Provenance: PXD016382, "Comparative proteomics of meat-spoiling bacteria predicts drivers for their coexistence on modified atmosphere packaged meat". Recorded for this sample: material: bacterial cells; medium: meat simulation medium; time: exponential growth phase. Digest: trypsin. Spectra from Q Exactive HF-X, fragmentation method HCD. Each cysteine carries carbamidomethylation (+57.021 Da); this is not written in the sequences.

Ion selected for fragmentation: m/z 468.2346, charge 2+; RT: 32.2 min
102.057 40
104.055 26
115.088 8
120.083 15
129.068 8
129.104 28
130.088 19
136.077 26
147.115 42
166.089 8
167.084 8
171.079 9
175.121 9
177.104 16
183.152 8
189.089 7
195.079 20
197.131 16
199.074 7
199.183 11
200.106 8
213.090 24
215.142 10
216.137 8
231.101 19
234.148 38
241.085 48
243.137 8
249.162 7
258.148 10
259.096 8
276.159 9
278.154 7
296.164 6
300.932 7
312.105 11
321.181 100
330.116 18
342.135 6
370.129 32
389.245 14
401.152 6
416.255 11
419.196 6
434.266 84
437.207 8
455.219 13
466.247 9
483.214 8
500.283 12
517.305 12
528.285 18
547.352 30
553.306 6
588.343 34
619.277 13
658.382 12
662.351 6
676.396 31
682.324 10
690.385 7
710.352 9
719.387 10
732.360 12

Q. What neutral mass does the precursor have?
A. 934.455 Da = 2 × (m/z − 1.00728).

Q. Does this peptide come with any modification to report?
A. Modifications to report: none.

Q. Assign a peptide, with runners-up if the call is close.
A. ESMAQLEK [99%]

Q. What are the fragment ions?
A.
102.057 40 a1
104.055 26 imm M
115.088 8 ?
120.083 15 ?
129.068 8 ?
129.104 28 y1-H2O
130.088 19 y1-NH3
136.077 26 ?
147.115 42 y1
166.089 8 ?
167.084 8 ?
171.079 9 ?
175.121 9 ?
177.104 16 ?
183.152 8 ?
189.089 7 a2
195.079 20 ?
197.131 16 ?
199.074 7 b2-H2O
199.183 11 ?
200.106 8 ?
213.090 24 ?
215.142 10 ?
216.137 8 ?
231.101 19 ?
234.148 38 ?
241.085 48 ?
243.137 8 ?
249.162 7 ?
258.148 10 y2-H2O
259.096 8 ?
276.159 9 y2
278.154 7 ?
296.164 6 ?
300.932 7 ?
312.105 11 ?
321.181 100 ?
330.116 18 b3-H2O
342.135 6 ?
370.129 32 ?
389.245 14 y3
401.152 6 b4-H2O
416.255 11 ?
419.196 6 ?
434.266 84 ?
437.207 8 ?
455.219 13 ?
466.247 9 ?
483.214 8 ?
500.283 12 y4-NH3
517.305 12 y4
528.285 18 ?
547.352 30 ?
553.306 6 ?
588.343 34 y5
619.277 13 ?
658.382 12 ?
662.351 6 ?
676.396 31 ?
682.324 10 ?
690.385 7 ?
710.352 9 ?
719.387 10 y6
732.360 12 ?
Looks chimeric with: EEEILSSK, charge 2, m/z 467.75; its peaks: 234.148: y2; 259.096: b2; 321.181: y3; 434.266: y4; 547.352: y5; 676.396: y6